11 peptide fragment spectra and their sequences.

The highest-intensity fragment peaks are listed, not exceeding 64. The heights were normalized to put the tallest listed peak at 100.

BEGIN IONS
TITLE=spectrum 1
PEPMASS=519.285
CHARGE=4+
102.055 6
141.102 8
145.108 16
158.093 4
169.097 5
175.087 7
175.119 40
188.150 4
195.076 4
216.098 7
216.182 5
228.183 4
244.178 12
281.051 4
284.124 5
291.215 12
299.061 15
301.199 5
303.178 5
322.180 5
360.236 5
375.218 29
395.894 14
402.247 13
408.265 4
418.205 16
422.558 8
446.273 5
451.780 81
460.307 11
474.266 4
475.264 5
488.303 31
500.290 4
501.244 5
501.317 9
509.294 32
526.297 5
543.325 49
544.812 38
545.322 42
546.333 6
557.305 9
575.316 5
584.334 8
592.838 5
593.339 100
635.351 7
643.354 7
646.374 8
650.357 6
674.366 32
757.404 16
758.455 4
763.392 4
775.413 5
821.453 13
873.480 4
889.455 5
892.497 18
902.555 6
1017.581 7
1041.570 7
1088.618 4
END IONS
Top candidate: (itraq4)-VMLGETNPADSK(itraq4)PGTIR
Match confidence: 0.99
Explained peaks:
- 102.055: imm(E)
- 141.102: internal-PA-CO
- 145.108: cleaved tag
- 158.093: y1-NH3
- 169.097: internal-PA
- 175.119: y1
- 216.098: internal-TN
- 216.182: a1
- 244.178: b1
- 284.124: internal-PAD
- 360.236: internal-SK(itraq4)
- 375.218: b2
- 395.894: y10^3
- 408.265: y6^2
- 446.273: y4
- 451.780: y7^2
- 460.307: a3
- 475.264: internal-DSK(itraq4)
- 488.303: b3
- 500.290: y8-H2O^2
- 509.294: y8^2
- 526.297: y5-NH3
- 543.325: y5
- 544.812: y9^2
- 545.322: b4
- 584.334: y10-H2O^2
- 593.339: y10^2
- 643.354: internal-PADSK(itraq4)
- 646.374: a5
- 650.357: y11^2
- 674.366: b5
- 757.404: b6-H2O
- 775.413: b6
- 889.455: b7
- 902.555: y7
- 1017.581: y8
- 1088.618: y9

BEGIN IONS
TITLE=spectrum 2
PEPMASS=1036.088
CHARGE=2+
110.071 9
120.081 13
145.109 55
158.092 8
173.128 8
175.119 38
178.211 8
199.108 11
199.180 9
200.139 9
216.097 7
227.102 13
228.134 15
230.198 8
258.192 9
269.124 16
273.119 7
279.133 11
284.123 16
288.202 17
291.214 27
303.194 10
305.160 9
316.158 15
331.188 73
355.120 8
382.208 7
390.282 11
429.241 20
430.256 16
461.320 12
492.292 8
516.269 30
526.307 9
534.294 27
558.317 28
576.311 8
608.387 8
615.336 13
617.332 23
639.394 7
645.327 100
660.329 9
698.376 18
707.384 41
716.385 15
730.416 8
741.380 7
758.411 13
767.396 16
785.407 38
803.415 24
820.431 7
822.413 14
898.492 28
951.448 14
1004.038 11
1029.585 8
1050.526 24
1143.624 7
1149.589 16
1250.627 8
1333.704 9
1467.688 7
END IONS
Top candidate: (itraq4)-LPNGLVIASLENYAPLSR
Match confidence: 0.90
Explained peaks:
- 145.109: cleaved tag
- 158.092: y1-NH3
- 175.119: y1
- 230.198: a1
- 258.192: b1
- 526.307: b4
- 639.394: b5
- 820.431: y7
- 898.492: y17-H2O^2
- 1149.589: y10
- 1333.704: y12

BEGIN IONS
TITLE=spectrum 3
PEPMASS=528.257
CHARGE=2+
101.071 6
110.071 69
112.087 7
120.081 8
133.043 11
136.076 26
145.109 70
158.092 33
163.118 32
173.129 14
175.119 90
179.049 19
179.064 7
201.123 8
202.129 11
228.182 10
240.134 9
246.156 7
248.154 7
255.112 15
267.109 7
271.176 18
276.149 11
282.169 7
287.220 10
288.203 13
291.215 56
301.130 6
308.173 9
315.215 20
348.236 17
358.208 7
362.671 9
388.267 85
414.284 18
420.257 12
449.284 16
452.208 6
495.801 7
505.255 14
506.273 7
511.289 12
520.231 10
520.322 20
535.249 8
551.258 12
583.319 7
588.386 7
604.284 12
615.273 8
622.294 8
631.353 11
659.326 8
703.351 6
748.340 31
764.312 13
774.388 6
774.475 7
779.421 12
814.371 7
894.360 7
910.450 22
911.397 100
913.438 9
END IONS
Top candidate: (itraq4)-YGGEAQMR
Match confidence: 0.95
Explained peaks:
- 101.071: imm(Q)
- 112.087: imm(R-NH3)
- 136.076: imm(Y)
- 145.109: cleaved tag
- 158.092: y1-NH3
- 175.119: y1
- 308.173: b1
- 505.255: y4
- 551.258: b4
- 604.284: b5-H2O
- 622.294: b5
- 748.340: y7

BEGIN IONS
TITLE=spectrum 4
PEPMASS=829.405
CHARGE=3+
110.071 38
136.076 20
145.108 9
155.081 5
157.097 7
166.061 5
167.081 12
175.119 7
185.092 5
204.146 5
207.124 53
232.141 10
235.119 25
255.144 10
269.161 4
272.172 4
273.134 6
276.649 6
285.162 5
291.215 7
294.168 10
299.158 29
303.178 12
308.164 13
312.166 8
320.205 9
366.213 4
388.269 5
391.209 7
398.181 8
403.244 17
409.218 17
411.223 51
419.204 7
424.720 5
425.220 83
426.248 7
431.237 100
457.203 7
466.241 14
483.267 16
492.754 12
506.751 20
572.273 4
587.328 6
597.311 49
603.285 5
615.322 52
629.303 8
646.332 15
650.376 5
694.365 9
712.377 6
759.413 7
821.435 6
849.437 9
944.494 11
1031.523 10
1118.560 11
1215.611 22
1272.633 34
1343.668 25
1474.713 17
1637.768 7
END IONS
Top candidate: (itraq4)-SAQPSPHYMAGPSSGQIYGPGPR
Match confidence: 0.99
Explained peaks:
- 110.071: imm(H)
- 136.076: imm(Y)
- 145.108: cleaved tag
- 155.081: internal-GP
- 157.097: internal-PS-CO
- 167.081: internal-PS-H2O
- 175.119: y1
- 185.092: internal-PS
- 204.146: a1
- 207.124: internal-PH-CO
- 232.141: b1
- 235.119: internal-PH
- 255.144: y2-NH3
- 272.172: y2
- 303.178: b2
- 312.166: y3-NH3
- 398.181: internal-PHY
- 403.244: a3
- 409.218: y4-NH3
- 419.204: internal-PSPH
- 425.220: b7^2
- 426.248: y4
- 431.237: b3
- 457.203: internal-PSSGQ
- 466.241: y5-NH3
- 483.267: y5
- 506.751: b8^2
- 572.273: b9^2
- 587.328: a5
- 597.311: b5-H2O
- 615.322: b5
- 629.303: y6-NH3
- 646.332: y6
- 694.365: b6-H2O
- 712.377: b6
- 759.413: y7
- 821.435: a7
- 849.437: b7
- 944.494: y9
- 1031.523: y10
- 1118.560: y11
- 1215.611: y12
- 1272.633: y13
- 1343.668: y14
- 1474.713: y15
- 1637.768: y16

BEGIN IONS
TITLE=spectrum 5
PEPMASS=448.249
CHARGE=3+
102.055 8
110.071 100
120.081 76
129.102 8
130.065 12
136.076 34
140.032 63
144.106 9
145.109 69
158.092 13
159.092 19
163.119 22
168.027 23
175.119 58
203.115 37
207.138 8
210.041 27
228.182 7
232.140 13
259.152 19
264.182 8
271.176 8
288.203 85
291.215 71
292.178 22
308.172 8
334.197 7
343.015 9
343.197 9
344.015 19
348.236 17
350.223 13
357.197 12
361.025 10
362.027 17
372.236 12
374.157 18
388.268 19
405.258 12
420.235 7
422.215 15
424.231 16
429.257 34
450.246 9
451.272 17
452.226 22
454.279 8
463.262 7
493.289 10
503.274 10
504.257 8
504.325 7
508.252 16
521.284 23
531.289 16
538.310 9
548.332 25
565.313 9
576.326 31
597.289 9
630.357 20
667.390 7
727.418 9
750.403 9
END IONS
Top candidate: (itraq4)-NIGFHVQDIR
Match confidence: 0.99
Explained peaks:
- 110.071: imm(H)
- 120.081: imm(F)
- 145.109: cleaved tag
- 158.092: y1-NH3
- 175.119: y1
- 259.152: b1
- 271.176: y2-NH3
- 288.203: y2
- 357.197: b5^2
- 372.236: b2
- 429.257: b3
- 531.289: y4
- 548.332: a4
- 576.326: b4
- 630.357: y5

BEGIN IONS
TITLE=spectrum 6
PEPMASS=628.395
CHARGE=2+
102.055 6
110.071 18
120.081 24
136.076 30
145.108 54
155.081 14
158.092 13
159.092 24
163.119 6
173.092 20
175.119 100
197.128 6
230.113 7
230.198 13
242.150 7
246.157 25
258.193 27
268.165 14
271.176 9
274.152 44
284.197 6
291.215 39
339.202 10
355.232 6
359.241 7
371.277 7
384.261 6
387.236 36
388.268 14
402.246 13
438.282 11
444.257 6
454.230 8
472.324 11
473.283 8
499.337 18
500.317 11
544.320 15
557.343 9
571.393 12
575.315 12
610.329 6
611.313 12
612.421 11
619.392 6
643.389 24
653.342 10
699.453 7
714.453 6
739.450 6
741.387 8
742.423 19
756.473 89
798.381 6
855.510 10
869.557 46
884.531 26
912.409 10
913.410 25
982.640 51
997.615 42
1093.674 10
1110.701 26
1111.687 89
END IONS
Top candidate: (itraq4)-ELLGQGLLLR
Match confidence: 0.99
Explained peaks:
- 102.055: imm(E)
- 145.108: cleaved tag
- 158.092: y1-NH3
- 175.119: y1
- 246.157: a1
- 271.176: y2-NH3
- 274.152: b1
- 284.197: internal-LLG
- 359.241: a2
- 384.261: y3-NH3
- 387.236: b2
- 472.324: a3
- 500.317: b3
- 557.343: b4
- 571.393: y5
- 619.392: parent-H2O^2
- 699.453: y6
- 739.450: y7-NH3
- 742.423: b6
- 756.473: y7
- 855.510: b7
- 869.557: y8
- 982.640: y9

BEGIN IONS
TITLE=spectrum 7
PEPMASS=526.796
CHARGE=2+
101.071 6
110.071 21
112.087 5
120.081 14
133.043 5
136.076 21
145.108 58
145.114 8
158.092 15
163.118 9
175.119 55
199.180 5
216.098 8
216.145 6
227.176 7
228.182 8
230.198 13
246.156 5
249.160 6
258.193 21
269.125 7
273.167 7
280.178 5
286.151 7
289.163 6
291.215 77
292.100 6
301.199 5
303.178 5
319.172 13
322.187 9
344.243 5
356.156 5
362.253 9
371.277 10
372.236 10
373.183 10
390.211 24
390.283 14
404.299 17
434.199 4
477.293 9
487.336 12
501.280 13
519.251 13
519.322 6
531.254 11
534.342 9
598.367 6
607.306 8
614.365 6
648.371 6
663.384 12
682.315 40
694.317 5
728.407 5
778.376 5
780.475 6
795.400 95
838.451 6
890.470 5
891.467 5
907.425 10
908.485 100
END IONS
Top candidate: (itraq4)-ILYESQR
Match confidence: 0.99
Explained peaks:
- 101.071: imm(Q)
- 112.087: imm(R-NH3)
- 136.076: imm(Y)
- 145.108: cleaved tag
- 158.092: y1-NH3
- 175.119: y1
- 230.198: a1
- 258.193: b1
- 286.151: y2-NH3
- 303.178: y2
- 371.277: b2
- 373.183: y3-NH3
- 390.211: y3
- 519.251: y4
- 534.342: b3
- 663.384: b4
- 682.315: y5
- 778.376: y6-NH3
- 795.400: y6

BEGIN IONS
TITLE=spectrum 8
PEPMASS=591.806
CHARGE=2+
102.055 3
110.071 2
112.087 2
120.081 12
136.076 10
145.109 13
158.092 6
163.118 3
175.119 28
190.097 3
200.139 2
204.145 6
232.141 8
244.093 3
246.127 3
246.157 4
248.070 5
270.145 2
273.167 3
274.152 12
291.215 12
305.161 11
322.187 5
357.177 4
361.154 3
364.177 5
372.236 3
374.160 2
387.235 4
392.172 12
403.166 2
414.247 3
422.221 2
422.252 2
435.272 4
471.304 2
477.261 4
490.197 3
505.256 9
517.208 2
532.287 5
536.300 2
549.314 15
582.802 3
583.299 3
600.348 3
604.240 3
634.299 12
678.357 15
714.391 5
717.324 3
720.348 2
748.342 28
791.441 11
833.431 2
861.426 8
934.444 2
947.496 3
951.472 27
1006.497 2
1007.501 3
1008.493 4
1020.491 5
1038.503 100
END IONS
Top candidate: (itraq4)-SC(cam)IENIFR
Match confidence: 0.99
Explained peaks:
- 102.055: imm(E)
- 112.087: imm(R-NH3)
- 120.081: imm(F)
- 145.109: cleaved tag
- 158.092: y1-NH3
- 175.119: y1
- 204.145: a1
- 232.141: b1
- 244.093: internal-EN
- 305.161: y2-NH3
- 322.187: y2
- 357.177: internal-IEN
- 364.177: a2
- 374.160: b2-H2O
- 392.172: b2
- 403.166: internal-C(cam)IE
- 435.272: y3
- 477.261: a3
- 505.256: b3
- 517.208: internal-C(cam)IEN
- 532.287: y4-NH3
- 549.314: y4
- 582.802: parent-H2O^2
- 583.299: parent-NH3^2
- 634.299: b4
- 678.357: y5
- 720.348: a5
- 748.342: b5
- 791.441: y6
- 833.431: a6
- 861.426: b6
- 934.444: y7-NH3
- 951.472: y7
- 1008.493: b7

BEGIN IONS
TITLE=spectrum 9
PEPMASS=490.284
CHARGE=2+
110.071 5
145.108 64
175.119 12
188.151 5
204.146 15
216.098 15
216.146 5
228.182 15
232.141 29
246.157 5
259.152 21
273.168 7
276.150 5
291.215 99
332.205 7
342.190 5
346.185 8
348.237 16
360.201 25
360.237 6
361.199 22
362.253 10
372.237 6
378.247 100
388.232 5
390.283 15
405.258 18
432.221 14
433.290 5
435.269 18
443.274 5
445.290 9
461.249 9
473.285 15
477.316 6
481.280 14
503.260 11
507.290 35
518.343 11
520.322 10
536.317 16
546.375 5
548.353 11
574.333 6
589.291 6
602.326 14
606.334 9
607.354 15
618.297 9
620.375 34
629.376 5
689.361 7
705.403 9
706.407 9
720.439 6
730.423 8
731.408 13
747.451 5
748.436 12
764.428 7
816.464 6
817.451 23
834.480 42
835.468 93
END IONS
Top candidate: (itraq4)-ATDAVSK(itraq4)
Match confidence: 0.99
Explained peaks:
- 145.108: cleaved tag
- 188.151: a1
- 216.146: b1
- 291.215: y1
- 360.237: y2-H2O
- 378.247: y2
- 432.221: b3
- 477.316: y3
- 481.280: parent-H2O^2
- 503.260: b4
- 548.353: y4
- 574.333: a5
- 602.326: b5
- 689.361: b6
- 764.428: y6

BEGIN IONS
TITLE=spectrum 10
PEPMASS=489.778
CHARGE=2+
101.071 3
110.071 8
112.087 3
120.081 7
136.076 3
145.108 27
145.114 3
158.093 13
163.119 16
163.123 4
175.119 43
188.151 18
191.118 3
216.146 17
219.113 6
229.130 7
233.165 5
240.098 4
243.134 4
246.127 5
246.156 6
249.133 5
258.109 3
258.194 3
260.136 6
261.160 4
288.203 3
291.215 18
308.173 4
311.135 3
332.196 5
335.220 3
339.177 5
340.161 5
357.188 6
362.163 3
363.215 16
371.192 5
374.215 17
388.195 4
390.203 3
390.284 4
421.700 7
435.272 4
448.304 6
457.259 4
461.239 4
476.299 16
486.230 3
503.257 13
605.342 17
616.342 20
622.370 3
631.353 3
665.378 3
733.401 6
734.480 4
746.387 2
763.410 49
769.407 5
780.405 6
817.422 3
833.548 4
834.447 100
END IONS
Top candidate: (itraq4)-AFLEQAR
Match confidence: 0.99
Explained peaks:
- 101.071: imm(Q)
- 112.087: imm(R-NH3)
- 120.081: imm(F)
- 145.108: cleaved tag
- 158.093: y1-NH3
- 175.119: y1
- 188.151: a1
- 216.146: b1
- 229.130: y2-NH3
- 233.165: internal-FL-CO
- 240.098: internal-EQ-H2O
- 243.134: internal-LE
- 246.156: y2
- 258.109: internal-EQ
- 261.160: internal-FL
- 335.220: a2
- 357.188: y3-NH3
- 363.215: b2
- 371.192: internal-LEQ
- 374.215: y3
- 390.203: internal-FLE
- 448.304: a3
- 476.299: b3
- 486.230: y4-NH3
- 503.257: y4
- 605.342: b4
- 616.342: y5
- 733.401: b5
- 746.387: y6-NH3
- 763.410: y6

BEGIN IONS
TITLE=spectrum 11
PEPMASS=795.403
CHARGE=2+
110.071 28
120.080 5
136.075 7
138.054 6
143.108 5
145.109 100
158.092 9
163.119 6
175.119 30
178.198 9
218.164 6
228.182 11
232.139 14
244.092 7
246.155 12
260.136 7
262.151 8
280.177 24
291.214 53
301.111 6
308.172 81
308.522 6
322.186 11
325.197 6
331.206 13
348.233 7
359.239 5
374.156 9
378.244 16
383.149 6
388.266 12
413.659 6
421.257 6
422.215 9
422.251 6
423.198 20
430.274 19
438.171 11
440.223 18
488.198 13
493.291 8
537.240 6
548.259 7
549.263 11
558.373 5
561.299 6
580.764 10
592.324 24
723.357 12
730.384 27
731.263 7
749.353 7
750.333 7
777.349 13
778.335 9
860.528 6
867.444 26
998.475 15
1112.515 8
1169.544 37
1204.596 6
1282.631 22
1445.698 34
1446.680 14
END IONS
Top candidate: (itraq4)-YIGNMHGNEVVGR
Match confidence: 0.99
Explained peaks:
- 110.071: imm(H)
- 136.075: imm(Y)
- 145.109: cleaved tag
- 158.092: y1-NH3
- 175.119: y1
- 232.139: y2
- 244.092: internal-NE
- 280.177: a1
- 301.111: internal-GNE
- 308.172: b1
- 331.206: y3
- 383.149: internal-NMH
- 421.257: b2
- 430.274: y4
- 438.171: internal-HGNE
- 548.259: y10-NH3^2
- 580.764: b9^2
- 592.324: b4
- 723.357: b5
- 730.384: y7
- 867.444: y8
- 998.475: y9
- 1112.515: y10
- 1169.544: y11
- 1282.631: y12

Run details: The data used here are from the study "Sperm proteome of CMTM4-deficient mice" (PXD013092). The sample was sourced from Mus musculus. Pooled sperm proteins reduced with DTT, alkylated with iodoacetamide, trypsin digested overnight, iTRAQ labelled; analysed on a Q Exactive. Recorded for this sample: material: sperm; itraq mix: Cmtm4 knockout and wild type. Proteolysis was carried out with trypsin. The spectra were recorded on Q Exactive.